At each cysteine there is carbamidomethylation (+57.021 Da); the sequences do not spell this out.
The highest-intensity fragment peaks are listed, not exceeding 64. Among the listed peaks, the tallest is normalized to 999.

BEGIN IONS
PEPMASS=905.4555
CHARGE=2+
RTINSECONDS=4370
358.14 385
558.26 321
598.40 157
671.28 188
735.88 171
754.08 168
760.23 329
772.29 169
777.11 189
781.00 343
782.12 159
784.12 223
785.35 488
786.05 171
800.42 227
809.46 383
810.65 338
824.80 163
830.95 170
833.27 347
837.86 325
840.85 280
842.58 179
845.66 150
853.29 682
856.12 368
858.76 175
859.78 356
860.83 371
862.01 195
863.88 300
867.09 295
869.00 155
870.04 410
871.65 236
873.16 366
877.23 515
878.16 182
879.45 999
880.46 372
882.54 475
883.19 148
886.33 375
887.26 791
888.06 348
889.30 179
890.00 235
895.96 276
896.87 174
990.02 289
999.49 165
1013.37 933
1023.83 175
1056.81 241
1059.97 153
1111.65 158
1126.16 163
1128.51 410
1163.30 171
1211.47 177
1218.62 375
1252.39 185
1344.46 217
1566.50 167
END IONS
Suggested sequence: TMAYNTETINLSLNPK (very high, 99%)
Chemical formula: C78H128N20O27S; Theoretical neutral mass: 1808.8978 Da; Error: -0.8 ppm; Cleavages seen: 8 of 15; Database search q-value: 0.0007; Protein match: Tektin (PIBRA_LOCUS6408, A0A9P0TFT9); Measured neutral mass: 1808.896 Da; Order not shown by the fragments: T1-A3, Y4-T6, T8-I9, S12-L13, P15-K16
Peak labels:
- y(3), 358.14
- y(5), 558.26
- y(6), 671.28
- y(7), 785.35
- y(9), 999.49
- y(10), 1128.51
- y(13)++, 754.08
- b(11), 1252.39
- b(14), 1566.50

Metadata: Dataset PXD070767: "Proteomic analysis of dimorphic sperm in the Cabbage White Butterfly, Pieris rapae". The specimen is from Pieris rapae rapae. Recorded for this sample: health: wild-caught adult male. enzyme=trypsin. Tandem mass spectra were obtained on Orbitrap Fusion Lumos by means of CID fragmentation. The fragment scans are low resolution (about ±0.5 m/z).